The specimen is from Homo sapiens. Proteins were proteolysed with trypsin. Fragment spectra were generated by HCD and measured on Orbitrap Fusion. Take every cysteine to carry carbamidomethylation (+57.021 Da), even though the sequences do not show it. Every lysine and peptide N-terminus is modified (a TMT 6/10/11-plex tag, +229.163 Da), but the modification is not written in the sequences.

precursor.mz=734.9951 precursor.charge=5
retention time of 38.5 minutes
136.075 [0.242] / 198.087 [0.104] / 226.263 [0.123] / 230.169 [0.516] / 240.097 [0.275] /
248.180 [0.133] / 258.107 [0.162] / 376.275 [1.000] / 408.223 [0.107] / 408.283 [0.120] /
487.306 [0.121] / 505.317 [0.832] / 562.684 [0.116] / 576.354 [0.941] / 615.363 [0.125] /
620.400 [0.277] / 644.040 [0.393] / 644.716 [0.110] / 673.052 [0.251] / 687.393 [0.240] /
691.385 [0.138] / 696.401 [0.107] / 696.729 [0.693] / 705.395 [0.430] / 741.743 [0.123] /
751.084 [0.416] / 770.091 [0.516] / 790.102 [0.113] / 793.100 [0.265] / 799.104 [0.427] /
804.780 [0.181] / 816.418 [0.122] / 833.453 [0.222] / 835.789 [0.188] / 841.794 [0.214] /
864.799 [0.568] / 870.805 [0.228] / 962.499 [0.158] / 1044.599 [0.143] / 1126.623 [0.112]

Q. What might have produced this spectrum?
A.
1) DKLPSTEVKEDSAYGSQSVEQEAEK 99%

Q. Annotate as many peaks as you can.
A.
136.075  Y immonium
230.169  tag ion
240.097  int EQ-H2O
258.107  int EQ
376.275  y1
408.223  y5-H2O++
487.306  y2-H2O
505.317  y2
562.684  b9+++
576.354  y3
615.363  b7++
644.040  b11+++
673.052  b12+++
687.393  y4-H2O
696.729  b13+++
705.395  y4
751.084  b14+++
770.091  b15+++
799.104  b16+++
833.453  y5
841.794  b17+++
870.805  b18+++
962.499  y6
1044.599  b13++

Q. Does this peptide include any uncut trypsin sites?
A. Missed after K2 and K9; count 2.

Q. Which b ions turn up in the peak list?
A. b7, b9, b11, b12, b13, b14, b15, b16, b17 and b18.

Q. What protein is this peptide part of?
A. Isoform 4 of Nuclear factor NF-kappa-B p100 subunit (NFKB2, Q00653-4), residues 854 to 878.

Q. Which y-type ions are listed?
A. y1, y2, y3, y4, y5 and y6.